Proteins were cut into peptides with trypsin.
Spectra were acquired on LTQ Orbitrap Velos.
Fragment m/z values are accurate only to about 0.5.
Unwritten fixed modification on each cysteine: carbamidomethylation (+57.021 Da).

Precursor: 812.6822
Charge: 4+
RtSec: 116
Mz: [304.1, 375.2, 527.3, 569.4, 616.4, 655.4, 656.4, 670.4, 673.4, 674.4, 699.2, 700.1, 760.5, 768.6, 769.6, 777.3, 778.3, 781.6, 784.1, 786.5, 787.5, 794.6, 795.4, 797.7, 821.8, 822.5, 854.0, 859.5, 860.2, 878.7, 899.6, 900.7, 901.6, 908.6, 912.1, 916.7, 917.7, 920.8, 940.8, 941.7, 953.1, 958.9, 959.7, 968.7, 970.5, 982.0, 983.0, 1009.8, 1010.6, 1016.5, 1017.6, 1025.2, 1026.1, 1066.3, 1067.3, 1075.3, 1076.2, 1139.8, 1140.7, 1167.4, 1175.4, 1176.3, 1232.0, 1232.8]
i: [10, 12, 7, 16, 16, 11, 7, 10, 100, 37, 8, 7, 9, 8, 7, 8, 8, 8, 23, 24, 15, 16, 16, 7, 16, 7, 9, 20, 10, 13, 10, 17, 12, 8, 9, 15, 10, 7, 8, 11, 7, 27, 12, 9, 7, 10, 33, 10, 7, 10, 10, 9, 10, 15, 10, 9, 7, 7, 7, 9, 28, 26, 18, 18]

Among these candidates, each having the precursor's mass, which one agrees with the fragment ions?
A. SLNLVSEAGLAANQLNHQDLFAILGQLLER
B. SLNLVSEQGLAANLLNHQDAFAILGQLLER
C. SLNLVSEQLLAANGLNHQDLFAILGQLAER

Option C.

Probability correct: 0.99
Annotated peaks:
673.4,y6
674.4,y6 iso1
1175.4,b22²⁺
786.5,y7
1232.0,b23²⁺
616.4,y5
1066.3,b20²⁺
787.5,y7 iso1
375.2,y3
655.4,y6-H2O
304.1,y2
899.6,y8
1009.8,b19²⁺
527.3,b5
970.5,y9
1139.8,b21²⁺